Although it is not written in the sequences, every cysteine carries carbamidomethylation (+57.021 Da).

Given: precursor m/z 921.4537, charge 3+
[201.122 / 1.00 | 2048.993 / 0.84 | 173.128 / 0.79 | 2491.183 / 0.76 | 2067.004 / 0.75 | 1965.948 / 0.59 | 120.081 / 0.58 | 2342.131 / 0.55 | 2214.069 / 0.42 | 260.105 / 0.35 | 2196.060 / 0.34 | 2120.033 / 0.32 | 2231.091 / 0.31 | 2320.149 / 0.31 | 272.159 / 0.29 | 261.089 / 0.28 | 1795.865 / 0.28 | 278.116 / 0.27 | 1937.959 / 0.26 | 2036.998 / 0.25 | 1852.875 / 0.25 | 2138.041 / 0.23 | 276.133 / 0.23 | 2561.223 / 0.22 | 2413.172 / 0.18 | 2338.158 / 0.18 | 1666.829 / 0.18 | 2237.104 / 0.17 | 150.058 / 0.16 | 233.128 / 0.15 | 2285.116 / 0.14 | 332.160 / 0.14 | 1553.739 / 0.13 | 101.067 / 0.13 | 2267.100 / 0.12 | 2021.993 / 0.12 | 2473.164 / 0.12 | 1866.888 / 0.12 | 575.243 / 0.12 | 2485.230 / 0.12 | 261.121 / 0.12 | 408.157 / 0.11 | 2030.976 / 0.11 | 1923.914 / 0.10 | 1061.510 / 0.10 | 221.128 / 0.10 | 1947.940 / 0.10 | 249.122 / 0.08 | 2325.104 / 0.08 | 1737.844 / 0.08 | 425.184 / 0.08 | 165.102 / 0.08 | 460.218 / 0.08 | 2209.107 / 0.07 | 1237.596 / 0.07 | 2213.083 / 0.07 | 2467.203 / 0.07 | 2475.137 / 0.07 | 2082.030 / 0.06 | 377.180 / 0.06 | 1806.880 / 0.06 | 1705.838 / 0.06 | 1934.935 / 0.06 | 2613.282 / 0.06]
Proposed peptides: {"SLAPYAQDTQEKLNHQLEGLTFQM": "probable, 90%"}
PTMs: none | Calculated mass: 2761.3381 Da | Error: +0.4 ppm | Matched intensity: 60% | Backbone bonds with an ion: 8 of 23 | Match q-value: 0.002 | Protein match: Apolipoprotein A-IV (APOA4, P06727) | Taxon: Homo sapiens | Measured neutral mass: 2761.339 Da | Stretches of unproven order: S1-L2, P4-L17, G19-L20
Ions assigned:
imm. F 120.081
y1 150.058
a2 173.128
b2 201.122
internal-TF-CO 221.128
internal-PY-CO 233.128
internal-TF 249.122
y2-H2O 260.105
y2-NH3 261.089
internal-PY 261.121
b3 272.159
internal-FQ 276.133
y2 278.116
internal-APY 332.160
internal-TFQ 377.180
y3-NH3 408.157
y3 425.184
internal-PYAQ 460.218
internal-PYAQD 575.243
b16-H2O 1806.880
b17 1937.959
b18-H2O 2048.993
b18 2067.004
a20 2209.107
b20 2237.104
b21-H2O 2320.149
b21 2338.158
b22-H2O 2467.203
y21-H2O 2473.164
b22 2485.230
y21 2491.183
b23 2613.282

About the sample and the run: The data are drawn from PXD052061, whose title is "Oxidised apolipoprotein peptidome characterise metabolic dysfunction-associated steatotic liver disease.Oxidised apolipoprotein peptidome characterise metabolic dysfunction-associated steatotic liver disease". The sample is from Homo sapiens. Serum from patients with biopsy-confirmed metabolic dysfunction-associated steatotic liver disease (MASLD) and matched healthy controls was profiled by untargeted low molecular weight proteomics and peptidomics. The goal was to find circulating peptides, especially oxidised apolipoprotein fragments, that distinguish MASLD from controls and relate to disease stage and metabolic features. Sample conditions: material: serum. Prep note: protease digestion skipped. Which instrument? Q Exactive.